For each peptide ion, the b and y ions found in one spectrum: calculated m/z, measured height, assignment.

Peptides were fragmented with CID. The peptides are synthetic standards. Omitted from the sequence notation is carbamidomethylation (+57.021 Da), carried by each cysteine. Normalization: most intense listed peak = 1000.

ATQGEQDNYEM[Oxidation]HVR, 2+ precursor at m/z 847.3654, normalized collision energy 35
274.187 ... 120 = y2
358.172 ... 80 = b4
411.246 ... 320 = y3
487.215 ... 120 = b5
540.232 ... 80 = y8(2+)
558.282 ... 520 = y4
604.262 ... 40 = y9(2+)
615.273 ... 80 = b6
668.783 ... 120 = y10(2+)
687.324 ... 480 = y5
697.294 ... 600 = y11(2+)
730.300 ... 400 = b7
761.323 ... 400 = y12(2+)
811.847 ... 280 = y13(2+)
964.431 ... 1000 = y7
1007.406 ... 160 = b9
1079.458 ... 600 = y8
1136.449 ... 120 = b10
1207.516 ... 640 = y9
1283.484 ... 80 = b11
1336.559 ... 120 = y10
1393.580 ... 360 = y11
1420.543 ... 120 = b12
1519.612 ... 440 = b13

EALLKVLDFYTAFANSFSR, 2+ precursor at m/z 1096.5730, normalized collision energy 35
409.219 ... 59 = y3
427.255 ... 39 = b4
496.251 ... 118 = y4
500.746 ... 20 = y9(2+)
515.303 ... 39 = b9(2+)
555.350 ... 59 = b5
582.278 ... 59 = y10(2+)
596.834 ... 39 = b10(2+)
610.294 ... 137 = y5
647.358 ... 59 = b11(2+)
654.419 ... 157 = b6
655.812 ... 196 = y11(2+)
681.331 ... 118 = y6
682.877 ... 137 = b12(2+)
713.325 ... 137 = y12(2+)
756.411 ... 157 = b13(2+)
767.503 ... 157 = b7
769.867 ... 118 = y13(2+)
819.402 ... 216 = y14(2+)
828.400 ... 294 = y7
848.951 ... 98 = b15(2+)
882.529 ... 255 = b8
883.449 ... 118 = y15(2+)
892.467 ... 98 = b16(2+)
899.437 ... 255 = y8
939.991 ... 196 = y16(2+)
966.001 ... 333 = b17(2+)
996.533 ... 235 = y17(2+)
1000.485 ... 529 = y9
1009.517 ... 177 = b18(2+)
1029.598 ... 177 = b9
1032.052 ... 549 = y18(2+)
1163.548 ... 235 = y10
1192.661 ... 98 = b10
1293.709 ... 118 = b11
1310.616 ... 1000 = y11
1364.746 ... 118 = b12
1425.643 ... 392 = y12
1511.814 ... 98 = b13
1538.727 ... 549 = y13
1582.852 ... 98 = b14
1637.796 ... 471 = y14
1696.895 ... 59 = b15
1765.891 ... 98 = y15
1930.995 ... 78 = b17

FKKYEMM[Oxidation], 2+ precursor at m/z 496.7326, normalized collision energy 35
166.053 ... 203 = y1
276.171 ... 219 = b2
297.094 ... 219 = y2
404.266 ... 359 = b3
414.210 ... 234 = b6(2+)
423.198 ... 281 = y6(2+)
426.136 ... 31 = y3
567.329 ... 125 = b4
589.200 ... 141 = y4
696.372 ... 203 = b5
717.295 ... 1000 = y5
827.412 ... 484 = b6
845.390 ... 125 = y6